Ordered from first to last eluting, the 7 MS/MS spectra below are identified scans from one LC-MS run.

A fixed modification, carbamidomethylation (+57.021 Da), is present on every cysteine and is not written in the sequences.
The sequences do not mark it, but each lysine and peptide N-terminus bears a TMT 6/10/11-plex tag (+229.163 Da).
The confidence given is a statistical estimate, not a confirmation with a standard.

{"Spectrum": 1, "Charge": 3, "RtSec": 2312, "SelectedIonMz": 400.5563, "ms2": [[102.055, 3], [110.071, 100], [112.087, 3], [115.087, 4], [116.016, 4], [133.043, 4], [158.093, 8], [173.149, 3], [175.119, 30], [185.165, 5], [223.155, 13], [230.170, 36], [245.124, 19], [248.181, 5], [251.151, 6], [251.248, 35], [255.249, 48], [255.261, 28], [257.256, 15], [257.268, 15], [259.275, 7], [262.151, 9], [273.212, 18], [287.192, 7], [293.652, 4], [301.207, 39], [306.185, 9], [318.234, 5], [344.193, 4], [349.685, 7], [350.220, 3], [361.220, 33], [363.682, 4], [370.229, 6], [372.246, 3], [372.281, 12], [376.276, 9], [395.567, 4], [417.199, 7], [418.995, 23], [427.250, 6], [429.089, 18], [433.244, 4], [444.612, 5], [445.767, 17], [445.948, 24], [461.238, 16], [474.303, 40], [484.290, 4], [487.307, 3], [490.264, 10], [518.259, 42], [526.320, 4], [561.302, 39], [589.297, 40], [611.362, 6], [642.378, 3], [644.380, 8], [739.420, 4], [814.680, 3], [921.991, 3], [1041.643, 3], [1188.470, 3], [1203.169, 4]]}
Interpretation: ACGAHIVSR, very high, 99%
Ion assignments:
- 175.119: y1
- 262.151: y2
- 361.220: y3
- 474.303: y4
- 611.362: y5
- 306.185: y5(2+)
- 739.420: y7
- 301.207: b1
- 461.238: b2
- 518.259: b3
- 589.297: b4
- 363.682: b5(2+)
- 158.093: y1-NH3
- 245.124: y2-NH3
- 344.193: y3-NH3
- 273.212: a1
- 433.244: a2
- 490.264: a3
- 561.302: a4
- 223.155: internal-HI-CO
- 251.151: internal-HI
- 350.220: internal-HIV
- 110.071: Imm-H
- 112.087: Imm-R-NH3
- 133.043: Imm-C(cam)
- 230.170: tag ion

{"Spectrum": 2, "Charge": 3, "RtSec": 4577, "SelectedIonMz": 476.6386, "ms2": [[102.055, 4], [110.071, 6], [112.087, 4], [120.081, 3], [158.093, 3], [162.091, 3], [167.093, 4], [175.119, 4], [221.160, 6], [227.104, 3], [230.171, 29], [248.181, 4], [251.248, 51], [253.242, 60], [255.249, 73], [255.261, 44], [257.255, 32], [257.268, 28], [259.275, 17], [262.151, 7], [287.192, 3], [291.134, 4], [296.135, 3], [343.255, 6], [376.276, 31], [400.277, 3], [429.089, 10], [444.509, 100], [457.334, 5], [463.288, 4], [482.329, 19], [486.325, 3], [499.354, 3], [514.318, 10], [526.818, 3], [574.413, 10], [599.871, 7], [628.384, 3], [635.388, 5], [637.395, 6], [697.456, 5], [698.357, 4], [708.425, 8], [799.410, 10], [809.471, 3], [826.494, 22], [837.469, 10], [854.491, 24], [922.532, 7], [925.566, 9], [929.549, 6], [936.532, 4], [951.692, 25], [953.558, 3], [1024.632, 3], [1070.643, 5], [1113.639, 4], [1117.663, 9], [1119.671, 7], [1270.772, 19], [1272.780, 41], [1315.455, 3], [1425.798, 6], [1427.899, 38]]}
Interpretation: LRPEEVVK, high, 90%
Ion assignments:
- 376.276: y1
- 574.413: y3
- 929.549: y6
- 343.255: b1
- 499.354: b2
- 854.491: b5
- 953.558: b6
- 526.818: b7(2+)
- 457.334: y2-H2O
- 482.329: b2-NH3
- 708.425: b4-NH3
- 837.469: b5-NH3
- 936.532: b6-NH3
- 826.494: a5
- 925.566: a6
- 1427.899: precursor
- 102.055: Imm-E
- 112.087: Imm-R-NH3
- 230.171: tag ion

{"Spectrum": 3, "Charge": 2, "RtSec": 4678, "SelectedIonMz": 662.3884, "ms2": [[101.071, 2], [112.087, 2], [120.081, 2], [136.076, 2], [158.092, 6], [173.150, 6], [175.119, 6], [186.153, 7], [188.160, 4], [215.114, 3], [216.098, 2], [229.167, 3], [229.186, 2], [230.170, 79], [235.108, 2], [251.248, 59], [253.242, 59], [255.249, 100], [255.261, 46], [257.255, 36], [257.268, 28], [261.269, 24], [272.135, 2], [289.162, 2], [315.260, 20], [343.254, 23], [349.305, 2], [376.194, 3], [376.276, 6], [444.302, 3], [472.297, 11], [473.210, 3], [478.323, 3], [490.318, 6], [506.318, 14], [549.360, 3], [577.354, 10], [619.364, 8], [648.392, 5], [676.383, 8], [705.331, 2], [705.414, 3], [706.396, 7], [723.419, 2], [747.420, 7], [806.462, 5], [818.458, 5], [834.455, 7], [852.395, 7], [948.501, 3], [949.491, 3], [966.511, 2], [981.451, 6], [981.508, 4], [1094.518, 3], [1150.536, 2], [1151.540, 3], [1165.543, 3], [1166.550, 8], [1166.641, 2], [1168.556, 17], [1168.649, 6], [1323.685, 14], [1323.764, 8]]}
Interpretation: LYAAGENK, very high, 99%
Ion assignments:
- 376.276: y1
- 490.318: y2
- 619.364: y3
- 676.383: y4
- 747.420: y5
- 818.458: y6
- 343.254: b1
- 506.318: b2
- 577.354: b3
- 648.392: b4
- 705.414: b5
- 834.455: b6
- 948.501: b7
- 315.260: a1
- 478.323: a2
- 549.360: a3
- 806.462: a6
- 1323.764: precursor
- 136.076: Imm-Y
- 230.170: tag ion
Likely also present: LEFSQNSGGR, 2+, precursor 662.35. Ions: y1 175.119, y3 289.162, y4 376.194, b2 472.297, y7 705.331, b4 706.396, y8 852.395

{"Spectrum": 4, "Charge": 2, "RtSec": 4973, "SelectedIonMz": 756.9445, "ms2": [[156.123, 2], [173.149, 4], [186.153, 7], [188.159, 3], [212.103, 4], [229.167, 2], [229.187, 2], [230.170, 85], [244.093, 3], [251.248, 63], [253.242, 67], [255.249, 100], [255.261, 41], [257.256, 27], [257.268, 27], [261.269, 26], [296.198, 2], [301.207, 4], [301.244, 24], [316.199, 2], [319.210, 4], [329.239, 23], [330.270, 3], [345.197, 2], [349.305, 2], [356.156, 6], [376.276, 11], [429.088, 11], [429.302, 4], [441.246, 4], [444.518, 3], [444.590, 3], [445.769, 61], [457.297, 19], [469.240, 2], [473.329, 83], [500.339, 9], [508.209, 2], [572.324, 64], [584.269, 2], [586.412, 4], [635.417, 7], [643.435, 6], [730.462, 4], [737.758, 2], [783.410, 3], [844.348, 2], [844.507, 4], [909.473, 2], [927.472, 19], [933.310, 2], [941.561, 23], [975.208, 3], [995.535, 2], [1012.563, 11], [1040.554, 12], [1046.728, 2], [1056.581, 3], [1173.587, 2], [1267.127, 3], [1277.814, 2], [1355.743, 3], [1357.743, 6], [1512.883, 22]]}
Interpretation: VQDPNSGLPK, very high, 99%
Ion assignments:
- 376.276: y1
- 473.329: y2
- 586.412: y3
- 643.435: y4
- 730.462: y5
- 844.507: y6
- 941.561: y7
- 1056.581: y8
- 329.239: b1
- 457.297: b2
- 572.324: b3
- 927.472: b7
- 1040.554: b8
- 301.244: a1
- 429.302: a2
- 1012.563: a8
- 1512.883: precursor
- 356.156: internal-PNSG
- 469.240: internal-PNSGL
- 230.170: tag ion

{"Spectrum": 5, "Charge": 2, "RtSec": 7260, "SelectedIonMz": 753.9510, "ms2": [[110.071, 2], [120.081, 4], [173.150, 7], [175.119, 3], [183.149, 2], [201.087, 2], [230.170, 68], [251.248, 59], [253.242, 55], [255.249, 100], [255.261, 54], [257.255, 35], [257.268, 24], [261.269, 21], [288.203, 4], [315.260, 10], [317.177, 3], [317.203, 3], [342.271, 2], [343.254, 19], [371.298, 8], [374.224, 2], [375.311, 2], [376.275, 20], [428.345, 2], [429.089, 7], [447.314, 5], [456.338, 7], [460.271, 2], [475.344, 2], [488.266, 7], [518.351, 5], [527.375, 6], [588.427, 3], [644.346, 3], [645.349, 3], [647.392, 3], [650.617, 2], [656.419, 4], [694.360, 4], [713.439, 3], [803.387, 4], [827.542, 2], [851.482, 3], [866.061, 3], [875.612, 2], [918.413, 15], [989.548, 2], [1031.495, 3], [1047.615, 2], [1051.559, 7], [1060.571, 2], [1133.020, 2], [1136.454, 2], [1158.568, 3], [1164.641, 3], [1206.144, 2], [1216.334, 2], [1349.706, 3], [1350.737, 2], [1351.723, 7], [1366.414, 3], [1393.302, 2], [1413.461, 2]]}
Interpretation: IIAEGFEAAK, very high, 99%
Ion assignments:
- 376.275: y1
- 447.314: y2
- 518.351: y3
- 647.392: y4
- 851.482: y6
- 1051.559: y8
- 1164.641: y9
- 343.254: b1
- 456.338: b2
- 527.375: b3
- 656.419: b4
- 713.439: b5
- 989.548: b7
- 315.260: a1
- 428.345: a2
- 120.081: Imm-F
- 230.170: tag ion
Likely also present: SGNWEDLVK, 2+, precursor 753.42. Ions: b2 374.224, y2 475.344, b3 488.266, y3 588.427, b5 803.387, b6 918.413, b7 1031.495

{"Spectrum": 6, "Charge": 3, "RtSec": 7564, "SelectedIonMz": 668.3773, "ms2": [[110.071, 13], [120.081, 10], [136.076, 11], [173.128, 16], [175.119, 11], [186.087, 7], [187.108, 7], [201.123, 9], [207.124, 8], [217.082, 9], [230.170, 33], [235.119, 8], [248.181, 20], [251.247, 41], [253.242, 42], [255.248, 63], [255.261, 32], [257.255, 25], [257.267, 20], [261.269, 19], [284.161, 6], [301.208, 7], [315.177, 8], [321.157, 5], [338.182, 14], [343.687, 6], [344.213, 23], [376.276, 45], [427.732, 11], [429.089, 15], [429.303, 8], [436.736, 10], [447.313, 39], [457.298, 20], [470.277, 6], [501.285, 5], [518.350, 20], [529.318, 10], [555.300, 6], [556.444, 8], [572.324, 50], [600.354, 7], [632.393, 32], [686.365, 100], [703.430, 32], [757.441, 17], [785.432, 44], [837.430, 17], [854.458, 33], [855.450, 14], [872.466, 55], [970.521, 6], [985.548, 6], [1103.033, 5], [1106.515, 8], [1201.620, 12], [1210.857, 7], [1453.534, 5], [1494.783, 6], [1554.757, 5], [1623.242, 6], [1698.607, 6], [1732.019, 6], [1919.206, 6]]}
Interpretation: NIDNVSLTDVANAAK, very high, 99%
Ion assignments:
- 376.276: y1
- 447.313: y2
- 518.350: y3
- 632.393: y4
- 703.430: y5
- 344.213: b1
- 457.298: b2
- 572.324: b3
- 686.365: b4
- 785.432: b5
- 872.466: b6
- 985.548: b7
- 1201.620: b9
- 555.300: b3-NH3
- 854.458: b6-H2O
- 429.303: a2
- 757.441: a5
- 173.128: internal-SL-CO
- 186.087: internal-AN
- 187.108: internal-VS
- 201.123: internal-SL
- 217.082: internal-TD
- 230.170: tag ion

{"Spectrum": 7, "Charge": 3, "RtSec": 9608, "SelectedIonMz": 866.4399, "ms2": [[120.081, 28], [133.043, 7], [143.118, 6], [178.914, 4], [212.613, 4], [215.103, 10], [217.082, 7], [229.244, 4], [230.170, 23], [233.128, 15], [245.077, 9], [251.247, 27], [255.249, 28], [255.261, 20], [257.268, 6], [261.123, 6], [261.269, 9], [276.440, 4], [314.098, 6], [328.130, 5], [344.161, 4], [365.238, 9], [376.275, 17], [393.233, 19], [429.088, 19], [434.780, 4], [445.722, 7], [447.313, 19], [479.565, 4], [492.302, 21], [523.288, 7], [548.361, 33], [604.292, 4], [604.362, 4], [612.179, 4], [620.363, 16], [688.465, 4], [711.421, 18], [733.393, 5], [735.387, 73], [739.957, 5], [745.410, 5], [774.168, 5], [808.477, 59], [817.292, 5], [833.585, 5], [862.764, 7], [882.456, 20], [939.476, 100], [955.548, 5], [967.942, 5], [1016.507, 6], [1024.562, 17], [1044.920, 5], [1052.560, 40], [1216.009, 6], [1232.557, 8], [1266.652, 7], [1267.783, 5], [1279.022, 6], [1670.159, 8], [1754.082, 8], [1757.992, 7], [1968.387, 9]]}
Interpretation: YVQDFGIVDESCFPYTAK, very high, 99%
Ion assignments:
- 376.275: y1
- 447.313: y2
- 548.361: y3
- 711.421: y4
- 808.477: y5
- 955.548: y6
- 393.233: b1
- 492.302: b2
- 620.363: b3
- 735.387: b4
- 882.456: b5
- 939.476: b6
- 1052.560: b7
- 1266.652: b9
- 365.238: a1
- 1024.562: a7
- 215.103: internal-VD
- 217.082: internal-ES
- 233.128: internal-PY-CO
- 245.077: internal-DE
- 261.123: internal-PY
- 120.081: Imm-F
- 133.043: Imm-C(cam)
- 230.170: tag ion

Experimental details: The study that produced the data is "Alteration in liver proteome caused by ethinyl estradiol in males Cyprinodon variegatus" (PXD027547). organism=Cyprinodon variegatus. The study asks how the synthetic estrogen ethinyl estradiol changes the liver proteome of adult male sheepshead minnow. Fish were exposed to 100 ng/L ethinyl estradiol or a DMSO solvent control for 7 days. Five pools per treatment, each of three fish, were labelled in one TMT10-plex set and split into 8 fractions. Recorded for this sample: run type: fraction series; material: liver; sex: male; TMT mix: 5 ethinyl estradiol 100 ng/L pools and 5 solvent control (DMSO) pools; time: 7 days exposure. Peptides were generated by digestion with trypsin. Data acquired on LTQ Orbitrap Elite.